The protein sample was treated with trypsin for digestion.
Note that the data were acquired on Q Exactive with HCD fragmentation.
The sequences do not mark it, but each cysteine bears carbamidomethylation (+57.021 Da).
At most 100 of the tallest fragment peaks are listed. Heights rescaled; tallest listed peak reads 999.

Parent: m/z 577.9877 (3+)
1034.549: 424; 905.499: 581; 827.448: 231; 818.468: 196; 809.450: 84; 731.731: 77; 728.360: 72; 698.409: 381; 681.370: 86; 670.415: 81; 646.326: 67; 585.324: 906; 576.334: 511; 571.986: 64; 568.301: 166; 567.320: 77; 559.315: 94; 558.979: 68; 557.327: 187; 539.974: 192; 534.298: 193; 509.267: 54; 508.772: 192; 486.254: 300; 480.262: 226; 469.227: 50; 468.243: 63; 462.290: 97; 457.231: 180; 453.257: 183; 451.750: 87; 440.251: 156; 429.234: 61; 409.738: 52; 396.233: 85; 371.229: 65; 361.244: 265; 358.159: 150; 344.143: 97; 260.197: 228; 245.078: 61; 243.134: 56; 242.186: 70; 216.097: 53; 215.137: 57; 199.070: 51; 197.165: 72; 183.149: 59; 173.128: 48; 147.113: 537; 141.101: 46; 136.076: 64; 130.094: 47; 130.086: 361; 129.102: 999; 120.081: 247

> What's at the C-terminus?
That is lysine (K).

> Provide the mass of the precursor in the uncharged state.
The neutral mass is 1730.941 Da, from (m/z − 1.00728) × 3.

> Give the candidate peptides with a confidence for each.
KLEDVLESK[GG]NTTIK
Confidence: firm

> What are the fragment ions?
y1 at 147.113, y2 at 260.197, y3 at 361.244, y4 at 462.290, y5 at 576.334, y6 at 818.468, y6^2 at 409.738, y7 at 905.499, y7^2 at 453.257, y8 at 1034.549, y11^2 at 681.370, b2 at 242.186, b3 at 371.229, b4 at 486.254, b5 at 585.324, b6 at 698.409, b7 at 827.448, y1-H2O at 129.102, y1-NH3 at 130.086, y8-H2O^2 at 508.772, y8-NH3^2 at 509.267, b4-H2O at 468.243, b4-NH3 at 469.227, b5-NH3 at 568.301, a5 at 557.327, a6 at 670.415, precursor-H2O^3 at 571.986, int. TI at 215.137, int. NT at 216.097, int. LE at 243.134, int. ED at 245.078, int. EDV at 344.143, int. LED at 358.159, int. VLES at 429.234, int. LEDV at 457.231

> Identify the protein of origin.
Dynein regulatory complex subunit 4 (Gas8, Q60779), residues 405 to 418.